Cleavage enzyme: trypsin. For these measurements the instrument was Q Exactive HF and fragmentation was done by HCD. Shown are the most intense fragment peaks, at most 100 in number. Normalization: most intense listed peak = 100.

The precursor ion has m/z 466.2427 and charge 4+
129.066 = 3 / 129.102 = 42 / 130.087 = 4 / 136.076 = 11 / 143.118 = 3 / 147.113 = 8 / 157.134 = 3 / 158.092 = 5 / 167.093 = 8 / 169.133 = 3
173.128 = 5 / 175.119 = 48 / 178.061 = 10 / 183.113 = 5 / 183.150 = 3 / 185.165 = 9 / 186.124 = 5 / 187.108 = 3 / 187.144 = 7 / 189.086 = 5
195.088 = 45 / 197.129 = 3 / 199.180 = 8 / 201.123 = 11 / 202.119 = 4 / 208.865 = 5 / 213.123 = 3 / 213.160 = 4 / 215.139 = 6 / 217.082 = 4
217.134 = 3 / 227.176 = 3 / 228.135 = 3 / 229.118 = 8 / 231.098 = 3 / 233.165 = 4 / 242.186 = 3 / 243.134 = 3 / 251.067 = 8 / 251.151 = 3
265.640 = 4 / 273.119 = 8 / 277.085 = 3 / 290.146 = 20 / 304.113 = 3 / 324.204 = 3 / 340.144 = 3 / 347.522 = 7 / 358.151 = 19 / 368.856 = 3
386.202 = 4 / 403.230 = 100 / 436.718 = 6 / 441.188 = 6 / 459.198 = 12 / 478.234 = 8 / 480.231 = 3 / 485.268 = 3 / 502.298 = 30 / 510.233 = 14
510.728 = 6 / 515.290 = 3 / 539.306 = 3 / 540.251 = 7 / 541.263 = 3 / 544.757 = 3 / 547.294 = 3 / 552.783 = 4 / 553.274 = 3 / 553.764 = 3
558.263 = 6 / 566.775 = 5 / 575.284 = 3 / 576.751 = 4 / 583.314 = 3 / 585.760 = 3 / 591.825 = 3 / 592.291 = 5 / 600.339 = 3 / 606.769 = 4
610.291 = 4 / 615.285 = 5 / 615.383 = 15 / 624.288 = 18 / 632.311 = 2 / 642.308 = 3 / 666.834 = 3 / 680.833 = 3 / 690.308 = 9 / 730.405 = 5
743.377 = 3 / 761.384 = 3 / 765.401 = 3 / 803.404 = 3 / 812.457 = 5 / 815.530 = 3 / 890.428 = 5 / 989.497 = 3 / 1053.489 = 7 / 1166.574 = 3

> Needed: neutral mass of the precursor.
It is 1860.942 Da, since (m/z − 1.00728) × 4 gives that value.

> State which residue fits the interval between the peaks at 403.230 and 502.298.
The observed gap, 99.068, agrees with the residue mass of valine (V), 99.068.

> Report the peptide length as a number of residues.
16 residues long.

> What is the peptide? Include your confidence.
1. GHYTVGKEM(+15.99)IDLVLDR (99%)

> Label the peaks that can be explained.
403.230: y_3, 175.119: y_1, 195.088: b_2, 502.298: y_4, 290.146: y_2, 358.151: b_3, 624.288: b_11 2+, 615.383: y_5, 510.233: b_9 2+, 459.198: b_4, 201.123: int. TV, 136.076: immonium Y, 185.165: int. LV-CO, 229.118: int. ID, 273.119: y_2-NH3, 167.093: a_2, 540.251: b_5-H2O, 441.188: b_4-H2O, 558.263: b_5, 436.718: b_8 2+, 158.092: y_1-NH3, 186.124: int. GK, 730.405: y_6, 183.113: int. TV-H2O, 173.128: int. TV-CO, 615.285: b_6, 566.775: b_10 2+, 386.202: y_3-NH3, 202.119: y_3 2+, 213.160: int. LV, 743.377: b_7, 680.833: b_12 2+, 340.144: b_3-H2O, 277.085: int. EM(+15.99), 485.268: y_4-NH3